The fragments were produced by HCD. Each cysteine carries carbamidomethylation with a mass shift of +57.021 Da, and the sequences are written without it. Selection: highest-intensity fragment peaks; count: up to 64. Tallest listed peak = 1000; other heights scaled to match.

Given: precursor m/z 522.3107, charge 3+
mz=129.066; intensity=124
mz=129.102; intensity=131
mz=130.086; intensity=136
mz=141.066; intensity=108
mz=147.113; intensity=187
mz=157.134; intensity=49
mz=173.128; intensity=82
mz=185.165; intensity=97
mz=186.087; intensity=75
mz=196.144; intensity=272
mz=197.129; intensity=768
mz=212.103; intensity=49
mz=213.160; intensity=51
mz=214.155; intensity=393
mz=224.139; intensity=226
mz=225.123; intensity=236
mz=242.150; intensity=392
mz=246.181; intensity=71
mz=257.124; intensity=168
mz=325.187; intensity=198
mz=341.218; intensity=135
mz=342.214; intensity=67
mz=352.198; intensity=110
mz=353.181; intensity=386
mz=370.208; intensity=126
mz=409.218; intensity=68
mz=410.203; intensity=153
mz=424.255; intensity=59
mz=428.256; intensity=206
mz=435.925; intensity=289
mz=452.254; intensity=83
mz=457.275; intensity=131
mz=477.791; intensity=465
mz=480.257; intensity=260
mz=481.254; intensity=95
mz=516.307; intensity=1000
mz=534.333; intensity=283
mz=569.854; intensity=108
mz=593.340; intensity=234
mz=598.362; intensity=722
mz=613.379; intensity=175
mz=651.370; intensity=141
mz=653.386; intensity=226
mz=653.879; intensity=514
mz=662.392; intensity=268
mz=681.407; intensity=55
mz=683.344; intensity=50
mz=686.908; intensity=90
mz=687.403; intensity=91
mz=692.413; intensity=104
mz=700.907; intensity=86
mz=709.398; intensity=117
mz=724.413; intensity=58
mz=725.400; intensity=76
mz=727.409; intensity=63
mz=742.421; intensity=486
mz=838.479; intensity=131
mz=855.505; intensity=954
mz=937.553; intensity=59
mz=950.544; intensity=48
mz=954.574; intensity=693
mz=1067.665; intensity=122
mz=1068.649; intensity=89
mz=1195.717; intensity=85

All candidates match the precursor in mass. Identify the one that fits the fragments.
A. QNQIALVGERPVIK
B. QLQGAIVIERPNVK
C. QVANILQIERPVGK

Candidate B, QLQGAIVIERPNVK. Per candidate, the matched b and y ions number 1 for A, 17 for B and 2 for C.

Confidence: 0.99
Fragment matches:
ion	m/z
internal GA	129.07
y1-H2O	129.10
y1-NH3	130.09
y1	147.11
internal IV-CO	185.17
internal QG	186.09
internal PN	212.10
internal IV	213.16
a2	214.16
b2-H2O	224.14
b2-NH3	225.12
b2	242.15
y2	246.18
internal QGA	257.12
internal GAIV	341.22
a3	342.21
b3-H2O	352.20
b3-NH3	353.18
b3	370.21
b4-H2O	409.22
b4-NH3	410.20
y7++	428.26
y4	457.28
y8++	477.79
b5-H2O	480.26
precursor-H2O+++	516.31
y9++	534.33
y10++	569.85
b6-H2O	593.34
y11++	598.36
y5	613.38
b12-H2O++	651.37
y12-H2O++	653.39
y12-NH3++	653.88
y12++	662.39
b7-H2O	692.41
b13-H2O++	700.91
y6-H2O	724.41
y6-NH3	725.40
y6	742.42
y7-NH3	838.48
y7	855.51
y8-NH3	937.55
y8	954.57
y9	1067.67
y11	1195.72